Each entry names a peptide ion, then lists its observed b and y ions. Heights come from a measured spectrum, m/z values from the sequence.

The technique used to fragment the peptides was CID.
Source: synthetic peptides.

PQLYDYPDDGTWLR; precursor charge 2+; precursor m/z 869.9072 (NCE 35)
339.203,0.12 <b3+>
474.282,0.06 <y3+>
502.266,0.10 <b4+>
617.293,0.39 <b5+>
632.352,0.30 <y5+>
747.378,0.20 <y6+>
757.352,0.02 <y12++>
780.356,0.27 <b6+>
821.381,0.11 <y13++>
862.405,0.02 <y7+>
959.458,1.00 <y8+>
992.436,0.08 <b8+>
1107.463,0.15 <b9+>
1122.521,0.81 <y9+>
1237.548,0.35 <y10+>
1265.532,0.01 <b11+>
1400.612,0.30 <y11+>
1513.696,0.31 <y12+>
1564.695,0.02 <b13+>

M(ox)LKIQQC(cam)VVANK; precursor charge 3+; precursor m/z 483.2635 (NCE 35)
147.113,0.03 <y1+>
195.114,0.02 <b3++>
216.134,0.05 <y4++>
261.127,0.16 <b2+>
265.668,0.04 <y5++>
315.686,0.11 <b5++>
332.193,0.27 <y3+>
345.684,0.11 <y6++>
379.715,0.42 <b6++>
389.222,0.07 <b3+>
409.713,0.20 <y7++>
431.261,1.00 <y4+>
459.730,0.68 <b7++>
473.742,0.03 <y8++>
502.306,0.06 <b4+>
509.265,0.41 <b8++>
530.330,0.76 <y5+>
558.799,0.21 <b9++>
594.332,0.70 <y10++>
630.364,0.19 <b5+>
650.874,0.19 <y11++>
690.360,0.50 <y6+>
758.423,0.11 <b6+>
818.419,0.12 <y7+>
918.454,0.03 <b7+>
1017.522,0.01 <b8+>

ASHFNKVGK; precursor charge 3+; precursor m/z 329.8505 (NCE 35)
147.113,0.13 <y1+>
152.105,0.04 <y3++>
159.076,0.17 <b2+>
204.134,0.16 <y2+>
216.152,0.11 <y4++>
222.106,0.03 <b4++>
273.174,0.11 <y5++>
279.127,0.04 <b5++>
296.135,0.12 <b3+>
303.203,0.43 <y3+>
343.174,0.07 <b6++>
346.708,0.35 <y6++>
392.709,0.16 <b7++>
415.238,1.00 <y7++>
421.219,0.16 <b8++>
431.298,0.08 <y4+>
443.204,0.11 <b4+>
458.754,0.59 <y8++>
545.341,0.04 <y5+>
557.247,0.12 <b5+>
685.342,0.01 <b6+>
692.409,0.03 <y6+>